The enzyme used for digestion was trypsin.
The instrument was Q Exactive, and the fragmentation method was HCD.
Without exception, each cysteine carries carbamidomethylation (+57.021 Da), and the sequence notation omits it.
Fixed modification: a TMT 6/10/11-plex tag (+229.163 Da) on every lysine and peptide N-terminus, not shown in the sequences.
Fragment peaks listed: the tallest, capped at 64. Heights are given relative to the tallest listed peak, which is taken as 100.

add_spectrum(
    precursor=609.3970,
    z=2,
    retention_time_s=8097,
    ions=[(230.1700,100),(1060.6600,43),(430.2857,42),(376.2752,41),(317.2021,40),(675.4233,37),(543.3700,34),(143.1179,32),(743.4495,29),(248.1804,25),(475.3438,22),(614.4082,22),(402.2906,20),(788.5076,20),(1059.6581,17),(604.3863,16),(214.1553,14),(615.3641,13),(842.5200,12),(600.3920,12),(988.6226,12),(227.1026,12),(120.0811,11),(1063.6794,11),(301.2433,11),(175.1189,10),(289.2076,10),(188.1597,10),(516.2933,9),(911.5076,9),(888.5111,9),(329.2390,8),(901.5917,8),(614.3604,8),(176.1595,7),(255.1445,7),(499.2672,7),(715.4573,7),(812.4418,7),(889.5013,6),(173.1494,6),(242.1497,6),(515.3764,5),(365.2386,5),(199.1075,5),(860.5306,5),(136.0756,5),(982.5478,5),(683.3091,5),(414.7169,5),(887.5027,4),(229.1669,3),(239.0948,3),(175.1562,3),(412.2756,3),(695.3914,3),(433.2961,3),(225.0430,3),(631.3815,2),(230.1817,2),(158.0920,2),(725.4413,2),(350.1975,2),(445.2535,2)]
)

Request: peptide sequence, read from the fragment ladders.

Precursor m/z 609.3970, charge 2+, neutral mass 1216.779 Da.

The y-ion series, read from the C-terminus, with a start of 19.018 (water plus a proton):
y1 376.2752: +357.2574 = K(+229.16)
y2 475.3438: +99.0686 = V
y3 604.3863: +129.0425 = E
y4 675.4233: +71.0370 = A
y5 788.5076: +113.0843 = L/I
MH+ minus the last y ion: 429.28 = a gap that could be L/I + S, or T + V, after taking off the terminal +229.16

b ladder as read from the N-terminus, with a proton (1.007) as the base:
b1 329.2390: +328.2317 = V with the terminal +229.16
b2 430.2857: +101.0467 = T
b3 543.3700: +113.0843 = L/I
b4 614.4082: +71.0382 = A
b5 743.4495: +129.0413 = E
b6 842.5200: +99.0705 = V
Difference between MH+ less water and the last b ion: 357.26 = K(+229.16)

Match: VTIAEVK, calculated mass 1216.780 Da. The ladders do not distinguish L from I.

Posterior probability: 99%
Fragment matches: y1 376.28; y2 475.34; y3 604.39; y4 675.42; y5 788.51; b1 329.24; b2 430.29; b3 543.37; b4 614.41; b5 743.45; b6 842.52; b2-H2O 412.28; b5-H2O 725.44; a1 301.24; a2 402.29; a3 515.38; a5 715.46; p-H2O²⁺ 600.39; whole tag 230.17